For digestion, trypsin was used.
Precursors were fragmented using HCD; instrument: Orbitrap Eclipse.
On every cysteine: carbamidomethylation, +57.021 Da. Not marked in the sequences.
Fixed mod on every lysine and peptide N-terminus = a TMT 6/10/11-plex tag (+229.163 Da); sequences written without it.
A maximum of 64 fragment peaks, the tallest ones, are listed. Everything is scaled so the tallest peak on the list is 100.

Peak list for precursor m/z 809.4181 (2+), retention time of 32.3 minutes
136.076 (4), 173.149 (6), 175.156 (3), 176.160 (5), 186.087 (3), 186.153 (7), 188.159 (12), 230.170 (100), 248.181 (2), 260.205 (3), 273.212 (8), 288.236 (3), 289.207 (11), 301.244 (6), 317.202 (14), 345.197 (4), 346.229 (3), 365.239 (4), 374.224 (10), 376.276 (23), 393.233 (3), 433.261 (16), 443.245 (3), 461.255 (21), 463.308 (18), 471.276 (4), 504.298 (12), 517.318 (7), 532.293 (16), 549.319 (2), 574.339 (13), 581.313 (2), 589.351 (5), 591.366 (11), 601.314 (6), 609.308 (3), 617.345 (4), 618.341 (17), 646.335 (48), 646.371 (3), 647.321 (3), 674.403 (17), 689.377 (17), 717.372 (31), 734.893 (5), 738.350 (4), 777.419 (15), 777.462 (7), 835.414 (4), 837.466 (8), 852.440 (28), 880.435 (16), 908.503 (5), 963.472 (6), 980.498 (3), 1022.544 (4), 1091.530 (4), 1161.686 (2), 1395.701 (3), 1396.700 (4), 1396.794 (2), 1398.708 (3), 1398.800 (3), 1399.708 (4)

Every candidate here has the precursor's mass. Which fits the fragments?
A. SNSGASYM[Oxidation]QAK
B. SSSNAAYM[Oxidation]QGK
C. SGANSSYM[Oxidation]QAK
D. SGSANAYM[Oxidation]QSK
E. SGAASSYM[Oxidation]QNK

SGSANAYM[Oxidation]QSK, choice D.

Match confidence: 0.99
Peaks accounted for: immonium Y at 136.076; cleaved tag at 230.170; a1 at 289.207; b1 at 317.202; a2 at 346.229; b2 at 374.224; y1 at 376.276; a3 at 433.261; b3-H2O at 443.245; b3 at 461.255; y2 at 463.308; a4 at 504.298; b4 at 532.293; y3-NH3 at 574.339; y3 at 591.366; a5 at 618.341; b5 at 646.335; y4-CH4SO at 674.403; a6 at 689.377; b6 at 717.372; p-CH4SO++ at 777.419; y5-CH4SO at 837.466; a7 at 852.440; b7 at 880.435; y6-CH4SO at 908.503; b8-CH4SO at 963.472; y7-CH4SO at 1022.544; b9-CH4SO at 1091.530